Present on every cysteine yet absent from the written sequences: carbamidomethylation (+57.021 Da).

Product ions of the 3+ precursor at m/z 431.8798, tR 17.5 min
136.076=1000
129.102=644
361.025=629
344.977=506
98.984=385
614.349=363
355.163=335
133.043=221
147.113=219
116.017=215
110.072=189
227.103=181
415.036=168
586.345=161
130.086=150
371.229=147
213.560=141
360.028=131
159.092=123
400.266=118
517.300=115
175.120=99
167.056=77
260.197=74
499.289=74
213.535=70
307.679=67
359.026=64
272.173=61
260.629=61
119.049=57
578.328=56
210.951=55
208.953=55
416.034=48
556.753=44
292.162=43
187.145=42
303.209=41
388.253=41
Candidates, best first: {"YKNNCPEQLK": "99%"}
Modified residues: only the fixed ones
Elemental formula: C55H88N16O18S
Calculated monoisotopic mass: 1292.6183 Da
Precursor mass error: -0.6 ppm
Explained intensity: 49%
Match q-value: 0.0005
Protein: MD-2-related lipid-recognition domain-containing protein (DPMN_188865, A0A9D4DSZ5)
Protein positions: 140-149
Taxon: Dreissena polymorpha
Order taken from the database: Y1-K2
Peak annotations: 136.076 imm(Y), 129.102 y1-H2O, 614.349 y5, 355.163 PEQ internal, 133.043 imm(C(cam)), 147.113 y1, 130.086 y1-NH3, 371.229 y3-NH3, 517.300 y4, 260.197 y2, 499.289 y4-H2O, 307.679 y5(2+), 260.629 b4(2+), 292.162 b2, 388.253 y3

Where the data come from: Biological source: Dreissena polymorpha. Proteins were proteolysed with trypsin. Spectrometer: Q Exactive HF.